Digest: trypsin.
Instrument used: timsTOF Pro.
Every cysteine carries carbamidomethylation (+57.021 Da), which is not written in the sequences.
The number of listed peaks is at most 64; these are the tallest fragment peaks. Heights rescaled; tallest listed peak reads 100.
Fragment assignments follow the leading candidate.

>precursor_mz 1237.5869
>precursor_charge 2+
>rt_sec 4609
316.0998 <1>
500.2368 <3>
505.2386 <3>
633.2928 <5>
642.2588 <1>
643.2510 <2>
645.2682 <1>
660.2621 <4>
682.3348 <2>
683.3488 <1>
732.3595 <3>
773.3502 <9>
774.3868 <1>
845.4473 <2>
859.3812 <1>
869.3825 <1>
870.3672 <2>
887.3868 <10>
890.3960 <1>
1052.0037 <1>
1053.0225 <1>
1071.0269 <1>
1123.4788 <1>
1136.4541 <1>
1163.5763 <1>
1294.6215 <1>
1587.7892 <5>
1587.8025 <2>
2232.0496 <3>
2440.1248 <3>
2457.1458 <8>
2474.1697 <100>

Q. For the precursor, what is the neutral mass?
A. The calculation (m/z − 1.00728) × 2 returns 2473.159 Da.

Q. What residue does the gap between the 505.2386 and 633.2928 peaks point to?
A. With a residue mass of 128.0586, glutamine (Q) matches the gap of 128.0542.

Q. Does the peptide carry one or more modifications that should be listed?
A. None to report.

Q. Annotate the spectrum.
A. precursor (2474.1697), b8 (887.3868), b7 (773.3502), y5 (633.2928), y14 (1587.7892), b6 (660.2621), y4 (505.2386), y6 (732.3595), y20 (2232.0496), b5 (500.2368), y7 (845.4473), b8-NH3 (870.3672), b8-H2O (869.3825), b6-H2O (642.2588), y11 (1294.6215), y19++ (1052.0037), y10 (1163.5763)

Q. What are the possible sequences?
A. EIEGACINPPVMNGFIVQSNER - 0.99

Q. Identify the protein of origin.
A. Complement factor H (LOC106595673, A0ABM3CBC1, Salmo salar), residues 452 to 473; it is shared, with other genes numbering 2.